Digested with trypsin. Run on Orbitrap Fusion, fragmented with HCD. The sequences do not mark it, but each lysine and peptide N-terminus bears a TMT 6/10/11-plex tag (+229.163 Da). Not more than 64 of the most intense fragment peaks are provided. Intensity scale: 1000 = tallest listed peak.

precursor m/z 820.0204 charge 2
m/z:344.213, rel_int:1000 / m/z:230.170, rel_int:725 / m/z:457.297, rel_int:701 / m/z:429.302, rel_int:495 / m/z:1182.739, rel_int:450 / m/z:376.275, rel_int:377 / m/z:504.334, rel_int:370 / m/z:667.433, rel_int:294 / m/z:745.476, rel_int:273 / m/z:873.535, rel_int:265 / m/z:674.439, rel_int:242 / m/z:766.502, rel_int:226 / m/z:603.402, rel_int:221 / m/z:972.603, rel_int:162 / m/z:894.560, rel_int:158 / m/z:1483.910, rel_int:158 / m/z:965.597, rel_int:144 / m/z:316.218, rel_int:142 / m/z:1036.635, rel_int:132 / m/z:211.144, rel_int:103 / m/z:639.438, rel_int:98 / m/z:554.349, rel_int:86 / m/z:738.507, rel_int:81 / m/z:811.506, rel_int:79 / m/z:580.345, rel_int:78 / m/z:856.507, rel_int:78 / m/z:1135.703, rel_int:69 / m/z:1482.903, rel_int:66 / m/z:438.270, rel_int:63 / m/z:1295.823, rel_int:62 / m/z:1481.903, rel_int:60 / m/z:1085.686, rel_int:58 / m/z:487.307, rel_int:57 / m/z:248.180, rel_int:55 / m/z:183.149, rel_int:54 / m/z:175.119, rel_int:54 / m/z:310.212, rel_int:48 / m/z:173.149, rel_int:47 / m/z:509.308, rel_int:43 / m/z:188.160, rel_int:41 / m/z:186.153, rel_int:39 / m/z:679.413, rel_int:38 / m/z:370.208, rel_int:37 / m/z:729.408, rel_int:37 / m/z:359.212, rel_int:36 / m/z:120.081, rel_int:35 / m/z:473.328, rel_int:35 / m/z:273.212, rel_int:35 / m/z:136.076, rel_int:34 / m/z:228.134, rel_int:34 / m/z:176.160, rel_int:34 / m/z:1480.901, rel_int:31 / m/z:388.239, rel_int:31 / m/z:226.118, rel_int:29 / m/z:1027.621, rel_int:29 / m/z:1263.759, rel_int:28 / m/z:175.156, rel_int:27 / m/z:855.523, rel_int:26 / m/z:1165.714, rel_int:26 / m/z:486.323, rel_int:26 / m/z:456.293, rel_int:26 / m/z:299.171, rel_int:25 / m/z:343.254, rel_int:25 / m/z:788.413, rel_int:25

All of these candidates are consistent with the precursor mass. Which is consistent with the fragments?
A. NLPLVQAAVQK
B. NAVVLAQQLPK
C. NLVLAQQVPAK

Answer: A

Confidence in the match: 99%
Labelled peaks:
y1 +K 376.275
y2 +Q 504.334
y3 +V 603.402
y4 +A 674.439
y5 +A 745.476
y6 +Q 873.535
y7 +V 972.603
y8 +L 1085.686
y9 +P 1182.739
y10 +L 1295.823
b1 +N 344.213
b2 +L 457.297
b3 +P 554.349
b4 +L 667.433
b5 +V 766.502
b6 +Q 894.560
b7 +A 965.597
b8 +A 1036.635
b9 +V 1135.703
b10 +Q 1263.759
y2-H2O 486.323
y2-NH3 487.307
y6-NH3 856.507
y9-NH3 1165.714
a1 316.218
a2 429.302
a4 639.438
a5 738.507
parent-NH3++ 811.506
internal-LP-CO 183.149
internal-LP 211.144
internal-VQ 228.134
internal-VQA 299.171
internal-PLV 310.212
internal-VQAA 370.208
internal-PLVQ 438.270
internal-PLVQA 509.308
internal-PLVQAA 580.345
whole tag 230.170